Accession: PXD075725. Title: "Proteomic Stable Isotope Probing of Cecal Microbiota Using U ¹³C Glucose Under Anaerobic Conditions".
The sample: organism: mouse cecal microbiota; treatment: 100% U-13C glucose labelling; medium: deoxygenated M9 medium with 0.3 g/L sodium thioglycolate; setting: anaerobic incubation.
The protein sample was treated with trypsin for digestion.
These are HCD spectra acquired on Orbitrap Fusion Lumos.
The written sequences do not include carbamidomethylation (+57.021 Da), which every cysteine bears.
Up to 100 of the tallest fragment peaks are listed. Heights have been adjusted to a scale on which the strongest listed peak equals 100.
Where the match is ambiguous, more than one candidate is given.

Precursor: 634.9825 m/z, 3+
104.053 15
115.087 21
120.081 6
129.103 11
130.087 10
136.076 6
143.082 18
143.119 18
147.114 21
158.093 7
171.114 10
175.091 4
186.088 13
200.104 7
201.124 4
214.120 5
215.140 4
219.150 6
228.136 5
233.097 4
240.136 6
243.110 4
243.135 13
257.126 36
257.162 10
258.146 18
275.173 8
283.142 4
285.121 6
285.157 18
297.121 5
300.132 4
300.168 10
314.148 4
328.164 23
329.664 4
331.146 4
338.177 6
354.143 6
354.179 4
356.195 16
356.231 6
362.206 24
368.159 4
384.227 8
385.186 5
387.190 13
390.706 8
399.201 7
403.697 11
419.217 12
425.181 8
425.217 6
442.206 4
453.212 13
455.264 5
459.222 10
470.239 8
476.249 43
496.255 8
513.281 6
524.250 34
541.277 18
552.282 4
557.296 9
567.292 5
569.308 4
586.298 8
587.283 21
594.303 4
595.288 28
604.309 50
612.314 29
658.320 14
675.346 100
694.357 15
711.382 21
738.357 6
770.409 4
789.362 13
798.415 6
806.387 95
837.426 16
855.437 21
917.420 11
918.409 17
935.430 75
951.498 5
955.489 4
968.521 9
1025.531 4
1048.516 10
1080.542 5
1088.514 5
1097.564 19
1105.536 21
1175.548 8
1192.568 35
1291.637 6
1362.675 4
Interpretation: AANAGGVAVSGLEMAQNSQK
Posterior probability: 99%
Competing matches: none
Formula: C77H131N25O29S
Calculated monoisotopic mass: 1901.9265 Da
Share of listed intensity explained: 86%
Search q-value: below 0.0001
Order taken from the database: none
Marked peaks: 104.053 -> imm. M | 115.087 -> a2 | 129.103 -> y1-H2O | 130.087 -> y1-NH3 | 143.082 -> b2 | 143.119 -> int(VA-CO) | 147.114 -> y1 | 158.093 -> int(AN-CO) | 171.114 -> int(VA) | 186.088 -> int(AN) | 200.104 -> int(AQ) | 214.120 -> int(GGV) | 215.140 -> int(LE-CO) | 228.136 -> int(GVA) | 243.110 -> int(QN) | 243.135 -> int(LE) | 257.126 -> b3 | 257.162 -> y2-H2O | 258.146 -> y2-NH3 | 275.173 -> y2 | 285.157 -> int(AGGV) | 300.132 -> int(NAGG) | 300.168 -> a4 | 314.148 -> int(AQN) | 328.164 -> b4 | 329.664 -> y6-NH3²⁺ | 331.146 -> int(MAQ) | 338.177 -> y6²⁺ | 362.206 -> y3 | 368.159 -> b5-NH3 | 385.186 -> b5 | 387.190 -> int(SGLE) | 403.697 -> y7²⁺ | 425.181 -> b6-NH3 | 442.206 -> b6 | 459.222 -> y4-NH3 | 476.249 -> y4 | 513.281 -> a7 | 524.250 -> b7-NH3 | 541.277 -> b7 | 586.298 -> y5-H2O | 587.283 -> y5-NH3 | 594.303 -> b8-H2O | 595.288 -> b8-NH3 | 604.309 -> y5 | 612.314 -> b8 | 658.320 -> y6-NH3 | 675.346 -> y6 | 694.357 -> b9-NH3 | 711.382 -> b9 | 789.362 -> y7-NH3 | 798.415 -> b10 | 806.387 -> y7 | 837.426 -> b11-H2O | 855.437 -> b11 | 917.420 -> y8-H2O | 918.409 -> y8-NH3 | 935.430 -> y8 | 951.498 -> b12-NH3 | 968.521 -> b12 | 1048.516 -> y9 | 1080.542 -> b13-NH3 | 1088.514 -> y10-NH3 | 1097.564 -> b13 | 1105.536 -> y10 | 1175.548 -> y11-NH3 | 1192.568 -> y11 | 1291.637 -> y12 | 1362.675 -> y13